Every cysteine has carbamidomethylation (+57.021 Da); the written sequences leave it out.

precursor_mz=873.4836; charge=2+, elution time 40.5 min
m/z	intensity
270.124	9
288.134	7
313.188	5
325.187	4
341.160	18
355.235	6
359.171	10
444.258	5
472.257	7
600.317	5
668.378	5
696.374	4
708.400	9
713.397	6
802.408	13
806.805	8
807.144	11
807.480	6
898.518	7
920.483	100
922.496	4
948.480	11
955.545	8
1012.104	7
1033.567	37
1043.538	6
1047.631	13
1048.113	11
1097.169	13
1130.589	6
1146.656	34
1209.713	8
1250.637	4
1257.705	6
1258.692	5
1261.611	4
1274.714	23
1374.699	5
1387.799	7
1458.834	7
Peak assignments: b2-18 (270.124) | b2 (288.134) | ALQ internal (313.188) | b3-18 (341.160) | LQL internal (355.235) | b3 (359.171) | a4 (444.258) | b4 (472.257) | b5 (600.317) | b6-17 (696.374) | y6 (708.400) | b6 (713.397) | y8 (920.483) | y9 (1033.567) | y10 (1146.656) | y11 (1274.714) | y12 (1387.799) | y13 (1458.834)
Ranking:
1) WTALQLLPDYVLTGR (confidence 99%)
Calculated mass: 1744.9512 Da
Mass error: +0.8 ppm
Intensity explained: 64%
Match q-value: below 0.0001
Protein match: Uncharacterized protein (MXAN_2344, Q1D9V9)
Protein positions: 186-200

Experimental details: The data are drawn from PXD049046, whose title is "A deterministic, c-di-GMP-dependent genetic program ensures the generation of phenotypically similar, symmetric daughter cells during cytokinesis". The sample is from Myxococcus xanthus. The sample: material: cells; treatment: biotin 100 µM and cephalexin 35 µg/ml; time: 4 h; medium: 1% CTT liquid medium; extract: streptavidin enrichment of biotinylated proteins, on-bead tryptic digest. Proteolytic enzyme: trypsin. Fragmentation: HCD; instrument: Orbitrap Exploris 480.